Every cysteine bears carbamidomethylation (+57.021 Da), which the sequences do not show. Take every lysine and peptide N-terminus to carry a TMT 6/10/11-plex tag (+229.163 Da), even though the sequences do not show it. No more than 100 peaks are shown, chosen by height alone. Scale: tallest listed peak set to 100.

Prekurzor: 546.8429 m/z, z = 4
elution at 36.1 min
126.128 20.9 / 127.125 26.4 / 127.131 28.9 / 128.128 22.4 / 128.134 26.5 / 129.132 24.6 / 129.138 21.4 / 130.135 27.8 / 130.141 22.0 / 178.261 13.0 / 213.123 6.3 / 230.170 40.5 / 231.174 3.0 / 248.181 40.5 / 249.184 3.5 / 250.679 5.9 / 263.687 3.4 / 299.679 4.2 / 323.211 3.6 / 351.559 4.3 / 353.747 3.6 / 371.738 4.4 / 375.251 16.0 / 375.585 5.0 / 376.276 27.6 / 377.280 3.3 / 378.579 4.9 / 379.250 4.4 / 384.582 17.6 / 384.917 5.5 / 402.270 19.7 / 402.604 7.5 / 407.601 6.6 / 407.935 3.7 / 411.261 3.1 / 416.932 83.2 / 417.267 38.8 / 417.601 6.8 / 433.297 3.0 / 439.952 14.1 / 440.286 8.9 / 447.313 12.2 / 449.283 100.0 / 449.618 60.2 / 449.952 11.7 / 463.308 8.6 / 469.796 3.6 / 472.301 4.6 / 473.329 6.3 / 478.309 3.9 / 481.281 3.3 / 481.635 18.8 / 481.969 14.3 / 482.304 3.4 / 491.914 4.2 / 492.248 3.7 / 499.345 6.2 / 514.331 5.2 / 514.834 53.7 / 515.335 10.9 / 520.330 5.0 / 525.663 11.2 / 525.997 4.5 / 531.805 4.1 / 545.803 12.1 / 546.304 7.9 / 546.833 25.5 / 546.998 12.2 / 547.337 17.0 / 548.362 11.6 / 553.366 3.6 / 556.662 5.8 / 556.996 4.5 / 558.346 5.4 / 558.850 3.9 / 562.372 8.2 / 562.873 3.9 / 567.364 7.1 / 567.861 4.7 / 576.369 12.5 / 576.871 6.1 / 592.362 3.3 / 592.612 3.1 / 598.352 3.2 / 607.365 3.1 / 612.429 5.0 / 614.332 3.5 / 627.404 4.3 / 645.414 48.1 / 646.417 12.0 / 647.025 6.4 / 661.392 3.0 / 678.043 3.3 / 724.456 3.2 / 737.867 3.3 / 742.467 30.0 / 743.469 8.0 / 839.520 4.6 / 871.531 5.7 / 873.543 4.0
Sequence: RPDKPVPPPPPTAK [99%]
Modifications: only the fixed ones
Formula: C93[13C]12H173N22[15N]3O24
Theoretical neutral mass: 2183.3399 Da
Precursor mass error: +1.2 ppm
Intensity explained: 64%
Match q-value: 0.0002
Observed mass: 2183.342 Da
Stretches of unproven order: R1-D3, P11-T12
Assigned peaks:
- b8³⁺, 449.283
- b7³⁺, 416.932
- b8³⁺ isotope, 449.618
- y4, 645.414
- tag ion, 230.170
- b7³⁺ isotope, 417.267
- y5, 742.467
- tag reporter, 127.131
- tag reporter, 130.135
- y1, 376.276
- tag reporter, 128.134
- tag reporter, 127.125
- tag reporter, 129.132
- tag reporter, 128.128
- tag reporter, 130.141
- tag reporter, 129.138
- tag reporter, 126.128
- b9³⁺, 481.635
- b6³⁺, 384.582
- b9³⁺ isotope, 481.969
- b6²⁺, 576.369
- y2, 447.313
- y4 isotope, 646.417
- b8³⁺ 2nd isotope, 449.952
- y5 isotope, 743.469
- b6-H2O²⁺, 567.364
- b7³⁺ 2nd isotope, 417.601
- b6²⁺ isotope, 576.871
- b6³⁺ isotope, 384.917
- b6-H2O²⁺ isotope, 567.861
- y6, 839.520
- y5²⁺, 371.738
- y4-H2O, 627.404
- b5³⁺, 351.559
- b3²⁺, 299.679
- b4²⁺, 478.309
- y4²⁺, 323.211
- b4-NH3²⁺, 469.796
- b9³⁺ 2nd isotope, 482.304
- y1 isotope, 377.280
- y5-H2O, 724.456
- b3, 598.352
- y6-H2O²⁺, 411.261
- tag ion isotope, 231.174

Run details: Organism(s): Cricetulus griseus. Sample conditions: tmt channels: CHO-K1-IgG cells, CHL-YN-IgG cells, lung tissue (triplicates); fraction: 12. Protein cleavage by trypsin. The fragmentation method was HCD, and the measurements were made on Orbitrap Fusion Lumos.